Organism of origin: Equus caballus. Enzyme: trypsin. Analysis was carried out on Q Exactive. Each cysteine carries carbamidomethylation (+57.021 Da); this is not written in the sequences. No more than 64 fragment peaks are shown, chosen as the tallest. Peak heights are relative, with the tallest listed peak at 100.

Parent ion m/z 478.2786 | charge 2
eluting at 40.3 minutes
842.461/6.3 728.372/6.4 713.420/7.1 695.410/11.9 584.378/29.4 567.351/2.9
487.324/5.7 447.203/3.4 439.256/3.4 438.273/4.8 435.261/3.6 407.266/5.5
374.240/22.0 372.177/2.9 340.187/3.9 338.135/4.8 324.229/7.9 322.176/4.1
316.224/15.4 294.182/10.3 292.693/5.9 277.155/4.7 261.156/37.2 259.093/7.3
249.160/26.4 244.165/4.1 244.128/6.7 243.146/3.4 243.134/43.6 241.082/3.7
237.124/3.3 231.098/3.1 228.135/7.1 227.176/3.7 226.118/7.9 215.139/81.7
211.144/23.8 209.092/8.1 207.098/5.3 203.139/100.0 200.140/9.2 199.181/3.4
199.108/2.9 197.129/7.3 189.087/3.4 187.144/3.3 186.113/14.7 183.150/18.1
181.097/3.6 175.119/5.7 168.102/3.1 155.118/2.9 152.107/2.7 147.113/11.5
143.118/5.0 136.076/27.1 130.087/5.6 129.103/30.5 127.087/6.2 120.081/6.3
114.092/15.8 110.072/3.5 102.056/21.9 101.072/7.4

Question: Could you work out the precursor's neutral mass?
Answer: In daltons, 954.543, from (m/z − 1.00728) × 2.

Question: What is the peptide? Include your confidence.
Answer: LEEPLLNK
Match confidence: confident, 99%

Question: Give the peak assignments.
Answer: 147.11 -> y1, 261.16 -> y2, 374.24 -> y3, 487.32 -> y4, 244.17 -> y4 2+, 584.38 -> y5, 292.69 -> y5 2+, 713.42 -> y6, 842.46 -> y7, 243.13 -> b2, 372.18 -> b3, 129.10 -> y1-H2O, 130.09 -> y1-NH3, 243.15 -> y2-H2O, 244.13 -> y2-NH3, 567.35 -> y5-NH3, 215.14 -> a2, 322.18 -> int(EPL-H2O), 324.23 -> int(PLL), 340.19 -> int(EPL), 438.27 -> int(PLLN), 102.06 -> imm(E)

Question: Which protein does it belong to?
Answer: Complement C3 (C3, F7BTW7), residues 1201 to 1208.

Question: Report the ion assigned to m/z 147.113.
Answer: For m/z 147.113, the assignment is y1: the last residue (K), charge 1+.

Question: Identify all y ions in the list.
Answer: y1, y2, y3, y4, y5, y6 and y7.

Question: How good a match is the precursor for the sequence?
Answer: Calc. m/z 478.2766, error +4.2 ppm.